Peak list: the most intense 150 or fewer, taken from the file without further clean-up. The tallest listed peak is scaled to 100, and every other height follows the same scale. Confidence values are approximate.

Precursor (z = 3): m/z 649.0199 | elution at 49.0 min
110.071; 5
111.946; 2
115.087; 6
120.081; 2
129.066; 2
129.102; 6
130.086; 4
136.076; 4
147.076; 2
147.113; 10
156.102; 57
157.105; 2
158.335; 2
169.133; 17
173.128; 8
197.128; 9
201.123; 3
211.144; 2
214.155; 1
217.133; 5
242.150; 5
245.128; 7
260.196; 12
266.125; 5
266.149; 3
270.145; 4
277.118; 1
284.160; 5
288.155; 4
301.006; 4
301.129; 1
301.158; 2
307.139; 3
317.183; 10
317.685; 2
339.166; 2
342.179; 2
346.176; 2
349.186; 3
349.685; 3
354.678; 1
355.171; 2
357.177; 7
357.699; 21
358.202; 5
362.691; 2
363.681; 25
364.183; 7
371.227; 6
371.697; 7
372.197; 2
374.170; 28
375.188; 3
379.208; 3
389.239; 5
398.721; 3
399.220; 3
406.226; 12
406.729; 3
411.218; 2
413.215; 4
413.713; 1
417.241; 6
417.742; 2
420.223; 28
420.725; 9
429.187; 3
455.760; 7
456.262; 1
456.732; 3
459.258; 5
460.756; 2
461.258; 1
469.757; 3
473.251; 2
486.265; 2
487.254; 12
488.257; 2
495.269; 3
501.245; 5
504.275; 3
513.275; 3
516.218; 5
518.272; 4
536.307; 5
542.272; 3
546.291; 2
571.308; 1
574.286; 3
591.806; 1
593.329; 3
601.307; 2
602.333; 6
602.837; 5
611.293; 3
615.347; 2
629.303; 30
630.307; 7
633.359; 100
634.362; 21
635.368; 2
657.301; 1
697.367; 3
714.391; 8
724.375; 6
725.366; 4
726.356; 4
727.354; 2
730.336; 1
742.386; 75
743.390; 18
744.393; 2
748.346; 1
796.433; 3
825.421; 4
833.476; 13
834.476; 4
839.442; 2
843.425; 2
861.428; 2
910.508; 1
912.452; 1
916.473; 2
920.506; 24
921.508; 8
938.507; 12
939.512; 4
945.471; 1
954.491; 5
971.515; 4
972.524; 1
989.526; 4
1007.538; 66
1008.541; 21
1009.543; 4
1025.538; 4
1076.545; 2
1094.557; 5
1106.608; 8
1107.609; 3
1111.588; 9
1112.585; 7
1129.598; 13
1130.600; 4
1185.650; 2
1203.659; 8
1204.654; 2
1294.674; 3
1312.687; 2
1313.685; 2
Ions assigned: 147.113 -> y(1), 260.196 -> y(2), 389.239 -> y(3), 536.307 -> y(4), 633.359 -> y(5), 317.183 -> y(5)(2+), 833.476 -> y(6), 417.241 -> y(6)(2+), 920.506 -> y(7), 460.756 -> y(7)(2+), 1007.538 -> y(8), 504.275 -> y(8)(2+), 1106.608 -> y(9), 1203.659 -> y(10), 602.333 -> y(10)(2+), 916.473 -> y(15)(2+), 201.123 -> b(2), 501.245 -> b(4), 629.303 -> b(5), 742.386 -> b(6), 371.697 -> b(6)(2+), 839.442 -> b(7), 420.223 -> b(7)(2+), 938.507 -> b(8), 469.757 -> b(8)(2+), 1025.538 -> b(9), 513.275 -> b(9)(2+), 1312.687 -> b(11), 843.425 -> b(14)(2+), 129.102 -> y(1)-H2O, 130.086 -> y(1)-NH3, 371.227 -> y(3)-H2O, 615.347 -> y(5)-H2O, 989.526 -> y(8)-H2O, 495.269 -> y(8)-H2O(2+), 1185.650 -> y(10)-H2O, 593.329 -> y(10)-H2O(2+), 714.391 -> y(12)-NH3(2+), 346.176 -> b(3)-H2O, 611.293 -> b(5)-H2O, 724.375 -> b(6)-H2O, 725.366 -> b(6)-NH3, 362.691 -> b(6)-H2O(2+), 411.218 -> b(7)-H2O(2+), 1094.557 -> b(10)-H2O, 1294.674 -> b(11)-H2O, 173.128 -> a(2), 473.251 -> a(4), 601.307 -> a(5), 910.508 -> a(8), 169.133 -> int(PV-CO), 197.128 -> int(PV), 211.144 -> int(LP), 214.155 -> int(QL-CO), 217.133 -> int(PF-CO), 242.150 -> int(QL), 245.128 -> int(PF), 266.125 -> int(HQ), 266.149 -> int(PVS-H2O), 270.145 -> int(SK(lac)-H2O), 277.118 -> int(FE), 284.160 -> int(PVS), 288.155 -> int(SK(lac)), 301.129 -> int(YH), 357.177 -> int(SSK(lac)-H2O), 374.170 -> int(PFE), 375.188 -> int(SSK(lac)), 379.208 -> int(HQL), 429.187 -> int(YHQ), 487.254 -> int(PFEI), 516.218 -> int(SYHQ), 542.272 -> int(YHQL), 571.308 -> int(PVSSK(lac)), 574.286 -> int(K(lac)PFE), 110.071 -> H immonium, 120.081 -> F immonium, 136.076 -> Y immonium, 317.685 -> y(5)(2+)+i, 372.197 -> b(6)(2+)+i, 417.742 -> y(6)(2+)+i, 420.725 -> b(7)(2+)+i, 461.258 -> y(7)(2+)+i, 488.257 -> int(PFEI)+i, 602.837 -> y(10)(2+)+i, 630.307 -> b(5)+i, 634.362 -> y(5)+i, 635.368 -> y(5)+2i, 743.390 -> b(6)+i, 744.393 -> b(6)+2i, 834.476 -> y(6)+i, 921.508 -> y(7)+i, 939.512 -> b(8)+i, 1008.541 -> y(8)+i, 1009.543 -> y(8)+2i, 1107.609 -> y(9)+i, 1204.654 -> y(10)+i, 1313.685 -> b(11)+i
Peptide matches:
* LSYHQLPVSSK(lac)PFEIK (confidence 0.90)
PTMs: lactylation on K11 | Molecular formula: C91H141N21O26 | Precursor mass error: +1.1 ppm | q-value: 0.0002

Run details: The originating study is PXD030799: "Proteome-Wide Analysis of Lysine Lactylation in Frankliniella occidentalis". Taxon: Frankliniella sp. BIOUG14947-G11. Whole thrips ground in liquid nitrogen, urea lysis, TCA precipitation, trypsin digestion, anti-L-lactyllysine antibody immunoaffinity enrichment; nanoLC reversed-phase C18, 60 min gradient, Orbitrap data-dependent MS/MS (HCD). Experimental condition: material: whole insect; extract: anti-lactyllysine immunoaffinity enrichment. Enzyme used for proteolysis: trypsin. Precursors were fragmented using HCD; instrument: Q Exactive HF.